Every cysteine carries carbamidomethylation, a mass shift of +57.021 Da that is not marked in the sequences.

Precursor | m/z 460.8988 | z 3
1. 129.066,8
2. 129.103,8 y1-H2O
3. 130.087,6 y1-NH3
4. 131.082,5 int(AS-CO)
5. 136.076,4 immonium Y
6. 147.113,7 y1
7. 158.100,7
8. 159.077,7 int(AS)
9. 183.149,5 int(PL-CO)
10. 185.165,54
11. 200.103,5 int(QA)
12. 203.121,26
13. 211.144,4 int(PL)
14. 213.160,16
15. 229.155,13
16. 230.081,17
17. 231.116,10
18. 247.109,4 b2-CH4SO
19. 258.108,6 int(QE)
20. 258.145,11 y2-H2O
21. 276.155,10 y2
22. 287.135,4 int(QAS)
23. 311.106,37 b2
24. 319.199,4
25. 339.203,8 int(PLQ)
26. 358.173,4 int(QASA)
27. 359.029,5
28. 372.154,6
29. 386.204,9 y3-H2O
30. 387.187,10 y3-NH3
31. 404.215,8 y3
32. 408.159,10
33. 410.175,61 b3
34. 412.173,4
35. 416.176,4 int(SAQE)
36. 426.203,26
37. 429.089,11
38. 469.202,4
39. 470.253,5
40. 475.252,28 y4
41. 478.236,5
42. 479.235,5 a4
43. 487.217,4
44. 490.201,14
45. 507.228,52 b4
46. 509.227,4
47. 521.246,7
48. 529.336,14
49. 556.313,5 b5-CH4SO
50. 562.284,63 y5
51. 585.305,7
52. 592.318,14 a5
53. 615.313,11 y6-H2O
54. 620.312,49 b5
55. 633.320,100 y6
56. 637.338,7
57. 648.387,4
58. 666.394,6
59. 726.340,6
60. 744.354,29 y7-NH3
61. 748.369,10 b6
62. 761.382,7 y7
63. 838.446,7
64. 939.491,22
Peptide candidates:
- YM(+15.99)VPLQASAQEK - confident, 99%
Formula: C60H97N15O20S
Explained intensity: 64%
Protein's organism: Homo sapiens
Order not shown by the fragments: Y1-M2

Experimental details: Source organism: Homo sapiens. Digestion: trypsin. Fragmentation technique: HCD.